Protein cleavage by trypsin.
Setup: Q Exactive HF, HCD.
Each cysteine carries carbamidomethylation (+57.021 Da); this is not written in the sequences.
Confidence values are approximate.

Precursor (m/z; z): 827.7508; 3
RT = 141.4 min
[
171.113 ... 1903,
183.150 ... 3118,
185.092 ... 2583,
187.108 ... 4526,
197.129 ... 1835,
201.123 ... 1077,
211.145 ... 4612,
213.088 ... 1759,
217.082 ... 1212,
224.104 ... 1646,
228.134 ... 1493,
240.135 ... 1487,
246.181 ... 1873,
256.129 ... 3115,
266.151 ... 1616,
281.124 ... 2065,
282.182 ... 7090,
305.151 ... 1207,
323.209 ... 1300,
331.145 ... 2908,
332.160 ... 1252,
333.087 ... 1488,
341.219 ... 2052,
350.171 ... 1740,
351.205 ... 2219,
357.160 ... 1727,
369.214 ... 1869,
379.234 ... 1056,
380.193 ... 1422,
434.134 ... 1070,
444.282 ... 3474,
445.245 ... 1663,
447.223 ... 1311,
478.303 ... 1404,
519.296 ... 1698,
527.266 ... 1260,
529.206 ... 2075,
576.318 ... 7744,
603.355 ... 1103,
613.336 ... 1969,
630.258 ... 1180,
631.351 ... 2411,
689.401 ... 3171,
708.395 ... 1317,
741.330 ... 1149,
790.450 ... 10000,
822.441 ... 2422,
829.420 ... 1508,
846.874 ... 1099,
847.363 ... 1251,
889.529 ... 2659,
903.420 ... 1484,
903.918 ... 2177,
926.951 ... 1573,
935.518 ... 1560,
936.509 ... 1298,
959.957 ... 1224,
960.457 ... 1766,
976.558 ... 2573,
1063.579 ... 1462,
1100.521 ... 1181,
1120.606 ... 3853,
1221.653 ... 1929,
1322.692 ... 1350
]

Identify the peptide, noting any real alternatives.
SVYPLAPVCGDTTGSSVTLGCLVK
ID confidence: almost certain, 99%
Alternative assignments: none

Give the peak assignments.
187.108 -> b(2)+, 246.181 -> y(2)+, 282.182 -> PLA internal, 331.145 -> LGC internal, 332.160 -> b(3)-H2O+, 333.087 -> CGD internal, 350.171 -> b(3)+, 357.160 -> PVC internal, 379.234 -> PLAP internal, 434.134 -> CGDT internal, 445.245 -> YPLA internal, 447.223 -> b(4)+, 478.303 -> PLAPV internal, 519.296 -> y(4)+, 529.206 -> PVCGD internal, 576.318 -> y(5)+, 603.355 -> a(6)+, 613.336 -> b(6)-H2O+, 630.258 -> PVCGDT internal, 631.351 -> b(6)+, 689.401 -> y(6)+, 790.450 -> y(7)+, 976.558 -> y(9)+, 1063.579 -> y(10)+, 1120.606 -> y(11)+, 1221.653 -> y(12)+, 1322.692 -> y(13)+